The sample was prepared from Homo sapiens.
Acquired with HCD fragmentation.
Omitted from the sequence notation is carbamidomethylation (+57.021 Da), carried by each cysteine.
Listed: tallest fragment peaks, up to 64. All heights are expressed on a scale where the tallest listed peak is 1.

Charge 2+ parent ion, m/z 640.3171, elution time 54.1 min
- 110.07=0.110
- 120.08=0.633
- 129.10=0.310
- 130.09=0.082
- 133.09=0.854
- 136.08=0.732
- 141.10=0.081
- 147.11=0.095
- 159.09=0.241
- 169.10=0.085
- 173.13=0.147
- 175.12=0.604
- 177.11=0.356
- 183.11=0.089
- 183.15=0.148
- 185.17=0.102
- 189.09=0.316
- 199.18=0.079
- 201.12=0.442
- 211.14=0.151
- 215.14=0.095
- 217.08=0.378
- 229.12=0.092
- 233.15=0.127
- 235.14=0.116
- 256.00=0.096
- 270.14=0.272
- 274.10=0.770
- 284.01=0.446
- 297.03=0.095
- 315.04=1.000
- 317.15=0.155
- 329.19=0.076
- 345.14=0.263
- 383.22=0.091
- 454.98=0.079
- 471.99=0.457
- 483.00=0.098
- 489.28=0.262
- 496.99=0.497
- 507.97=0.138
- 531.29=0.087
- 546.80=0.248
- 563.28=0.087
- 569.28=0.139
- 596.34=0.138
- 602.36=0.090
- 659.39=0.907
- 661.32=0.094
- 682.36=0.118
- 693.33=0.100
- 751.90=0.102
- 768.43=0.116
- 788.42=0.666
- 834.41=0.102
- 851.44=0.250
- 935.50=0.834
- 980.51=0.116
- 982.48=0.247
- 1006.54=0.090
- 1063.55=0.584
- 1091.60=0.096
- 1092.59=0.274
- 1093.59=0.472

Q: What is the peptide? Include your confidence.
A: SEGAFEGLSNLR
P(correct): 0.99
Other candidates: none close

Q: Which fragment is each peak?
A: [(120.08, "imm(F)"), (175.12, "y1"), (189.09, "a2"), (217.08, "b2"), (274.10, "b3"), (317.15, "a4"), (345.14, "b4"), (489.28, "y4"), (602.36, "y5"), (659.39, "y6"), (788.42, "y7"), (935.50, "y8"), (1006.54, "y9"), (1063.55, "y10")]

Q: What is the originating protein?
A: Leucine-rich repeat-containing protein 4C (LRRC4C, Q9HCJ2), residues 189 to 200.

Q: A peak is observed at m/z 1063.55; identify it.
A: That's y10 at m/z 1063.55, in other words the last 10 residues (GAFEGLSNLR), charge 1+.

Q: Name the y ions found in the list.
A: y1, y4, y5, y6, y7, y8, y9 and y10.

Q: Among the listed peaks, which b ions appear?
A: b2, b3 and b4.